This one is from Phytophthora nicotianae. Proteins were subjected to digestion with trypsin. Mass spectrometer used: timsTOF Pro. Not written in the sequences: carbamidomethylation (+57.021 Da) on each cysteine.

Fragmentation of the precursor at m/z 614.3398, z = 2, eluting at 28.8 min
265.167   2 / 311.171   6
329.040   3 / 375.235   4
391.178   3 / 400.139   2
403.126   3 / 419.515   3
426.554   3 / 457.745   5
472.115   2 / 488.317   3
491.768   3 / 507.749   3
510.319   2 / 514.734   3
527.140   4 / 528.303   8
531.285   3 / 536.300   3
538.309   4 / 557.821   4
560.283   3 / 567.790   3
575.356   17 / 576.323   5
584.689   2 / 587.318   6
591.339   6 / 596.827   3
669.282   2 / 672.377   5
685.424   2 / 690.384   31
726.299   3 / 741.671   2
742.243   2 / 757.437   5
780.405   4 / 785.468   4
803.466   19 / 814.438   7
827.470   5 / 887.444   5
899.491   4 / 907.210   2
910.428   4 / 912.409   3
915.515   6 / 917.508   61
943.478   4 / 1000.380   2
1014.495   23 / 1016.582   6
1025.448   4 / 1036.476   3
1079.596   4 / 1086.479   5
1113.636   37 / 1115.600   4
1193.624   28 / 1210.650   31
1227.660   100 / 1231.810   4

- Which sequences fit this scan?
  NPVNLDSLSIR
Confidence: 0.99

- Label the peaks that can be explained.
  y8 at 917.508, y10 at 1113.636, y6 at 690.384, y7 at 803.466, y5 at 575.356, b3 at 311.171, y9 at 1016.582, y6-H2O at 672.377, y8-H2O at 899.491, y3 at 375.235, y7-H2O at 785.468, b5 at 538.309, y4 at 488.317